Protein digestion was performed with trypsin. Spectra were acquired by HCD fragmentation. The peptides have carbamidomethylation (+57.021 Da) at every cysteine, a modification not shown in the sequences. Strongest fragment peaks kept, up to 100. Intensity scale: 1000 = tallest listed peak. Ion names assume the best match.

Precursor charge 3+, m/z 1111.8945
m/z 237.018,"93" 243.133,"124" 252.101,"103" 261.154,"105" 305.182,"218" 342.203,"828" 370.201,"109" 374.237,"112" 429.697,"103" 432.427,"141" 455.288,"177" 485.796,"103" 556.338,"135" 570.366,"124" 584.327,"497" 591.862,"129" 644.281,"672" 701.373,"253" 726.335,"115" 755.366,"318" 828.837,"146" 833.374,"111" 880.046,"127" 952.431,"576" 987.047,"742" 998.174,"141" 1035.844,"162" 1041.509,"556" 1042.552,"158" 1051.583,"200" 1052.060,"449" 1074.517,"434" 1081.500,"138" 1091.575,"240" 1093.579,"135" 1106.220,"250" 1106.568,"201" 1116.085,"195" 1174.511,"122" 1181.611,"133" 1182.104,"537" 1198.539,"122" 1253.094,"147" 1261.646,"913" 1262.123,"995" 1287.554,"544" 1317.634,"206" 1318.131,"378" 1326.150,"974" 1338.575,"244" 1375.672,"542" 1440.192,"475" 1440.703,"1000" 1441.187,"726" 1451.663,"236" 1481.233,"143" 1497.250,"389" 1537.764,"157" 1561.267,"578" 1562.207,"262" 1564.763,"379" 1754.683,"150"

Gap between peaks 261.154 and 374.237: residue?
The peaks are 113.083 apart, matching leucine or isoleucine (L/I) with residue mass 113.084.

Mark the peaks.
* 261.154 = y2
* 374.237 = y3
* 570.366 = y5
* 591.862 = y10²⁺
* 987.047 = y17²⁺
* 1051.583 = y18²⁺
* 1116.085 = y19²⁺
* 1181.611 = y20²⁺
* 1261.646 = y21²⁺
* 1326.150 = y22²⁺
* 1375.672 = y23²⁺
* 1440.192 = y24²⁺
* 1561.267 = y26²⁺
* 342.203 = b3
* 455.288 = b4
* 584.327 = b5
* 1042.552 = y18-H2O²⁺
* 1253.094 = y21-NH3²⁺
* 1317.634 = y22-NH3²⁺
* 556.338 = a5
* 1106.220 = parent-NH3³⁺
* 1318.131 = y22-NH3²⁺ iso1
* 1440.703 = y24²⁺ iso1

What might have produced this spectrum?
#1 LVELEVECMEEPNHLDVDLETRIPVINK, secure

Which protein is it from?
Chromodomain-helicase-DNA-binding protein 8 (CHD8, Q9HCK8), residues 2293 to 2320.

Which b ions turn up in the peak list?
b3, b4 and b5.

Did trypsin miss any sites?
Yes: after R22 (1 in all).

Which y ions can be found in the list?
y2, y3, y5, y10, y17, y18, y19, y20, y21, y22, y23, y24 and y26.